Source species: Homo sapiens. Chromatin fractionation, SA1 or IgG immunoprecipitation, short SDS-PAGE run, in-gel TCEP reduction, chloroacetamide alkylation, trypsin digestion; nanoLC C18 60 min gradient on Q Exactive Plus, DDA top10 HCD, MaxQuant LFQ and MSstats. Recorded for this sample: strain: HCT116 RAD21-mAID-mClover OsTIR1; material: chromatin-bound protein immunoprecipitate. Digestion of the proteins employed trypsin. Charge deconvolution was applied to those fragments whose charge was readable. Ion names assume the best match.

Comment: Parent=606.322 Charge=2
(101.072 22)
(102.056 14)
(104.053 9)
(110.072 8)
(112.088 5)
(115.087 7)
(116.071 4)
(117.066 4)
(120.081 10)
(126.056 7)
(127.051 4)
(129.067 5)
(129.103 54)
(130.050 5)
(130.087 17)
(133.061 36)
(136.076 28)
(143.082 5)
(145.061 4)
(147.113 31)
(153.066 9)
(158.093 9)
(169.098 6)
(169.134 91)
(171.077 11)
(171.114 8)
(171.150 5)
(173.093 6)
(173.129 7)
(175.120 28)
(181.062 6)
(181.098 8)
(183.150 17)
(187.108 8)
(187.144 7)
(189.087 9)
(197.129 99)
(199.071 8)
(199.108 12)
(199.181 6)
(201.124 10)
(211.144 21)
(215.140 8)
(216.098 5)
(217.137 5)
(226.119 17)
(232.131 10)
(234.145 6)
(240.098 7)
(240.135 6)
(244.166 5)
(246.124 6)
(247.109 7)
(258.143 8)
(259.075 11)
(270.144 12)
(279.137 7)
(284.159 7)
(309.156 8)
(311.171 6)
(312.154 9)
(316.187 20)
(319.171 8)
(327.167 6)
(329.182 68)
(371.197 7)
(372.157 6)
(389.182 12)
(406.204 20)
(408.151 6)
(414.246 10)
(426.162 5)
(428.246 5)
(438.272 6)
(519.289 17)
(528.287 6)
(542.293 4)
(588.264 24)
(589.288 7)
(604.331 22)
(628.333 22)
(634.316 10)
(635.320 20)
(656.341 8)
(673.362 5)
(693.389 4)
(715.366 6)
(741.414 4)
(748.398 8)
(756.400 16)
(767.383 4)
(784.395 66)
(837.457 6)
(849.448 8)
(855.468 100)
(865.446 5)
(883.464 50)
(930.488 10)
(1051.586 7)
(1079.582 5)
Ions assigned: y1 = 133.061 | y2 = 232.131 | y3 = 329.182 | y4 = 428.246 | b4 = 528.287 | b5 = 656.341 | b6 = 784.395 | b7 = 883.464 | b9 = 1079.582 | y3-H2O = 311.171 | y3-NH3 = 312.154 | b6-NH3 = 767.383 | b7-H2O = 865.446 | a1 = 102.056 | a6 = 756.400 | a7 = 855.468 | a9 = 1051.586 | immonium Q = 101.072 | immonium R-NH3 = 112.088
ID: ERLEQQVPVN
Confidence: 99%
Modifications: none
Calculated mass: 1210.6306 Da
Share of listed intensity explained: 31%
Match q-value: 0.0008
Protein match: Large ribosomal subunit protein uL3 (RPL3, P39023)
Location: 199-208
Cleavage: one end was not made by the enzyme